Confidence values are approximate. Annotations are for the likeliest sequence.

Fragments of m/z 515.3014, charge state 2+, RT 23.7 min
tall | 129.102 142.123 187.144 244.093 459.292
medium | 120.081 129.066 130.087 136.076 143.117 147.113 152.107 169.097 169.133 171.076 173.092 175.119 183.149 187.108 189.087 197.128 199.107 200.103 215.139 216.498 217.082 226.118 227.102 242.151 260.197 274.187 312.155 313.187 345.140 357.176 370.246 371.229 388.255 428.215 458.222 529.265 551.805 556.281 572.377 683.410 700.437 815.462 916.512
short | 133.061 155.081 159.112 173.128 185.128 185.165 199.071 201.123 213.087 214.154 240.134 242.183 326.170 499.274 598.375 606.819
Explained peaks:
147.113  y1
260.197  y2
388.255  y3
459.292  y4
572.377  y5
700.437  y6
815.462  y7
916.512  y8
215.139  b2
458.222  b4
129.102  y1-H2O
130.087  y1-NH3
370.246  y3-H2O
371.229  y3-NH3
683.410  y6-NH3
197.128  b2-H2O
312.155  b3-H2O
187.144  a2
313.187  int. QIA
345.140  int. TDQ
357.176  int. DQI
428.215  int. DQIA
Putative IDs:
- ITDQIAQLK (99%)
Mods: none
Calculated mass: 1028.5866 Da
Mass error: +1.6 ppm
Bonds covered: 8 of 8
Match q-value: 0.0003
Observed mass: 1028.588 Da
Order not fixed by the main ion series: none

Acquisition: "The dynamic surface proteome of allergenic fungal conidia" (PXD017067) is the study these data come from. The sample: organism: Alternaria alternata; material: resting conidia. Digestion of the proteins employed trypsin. Instrument: Q Exactive.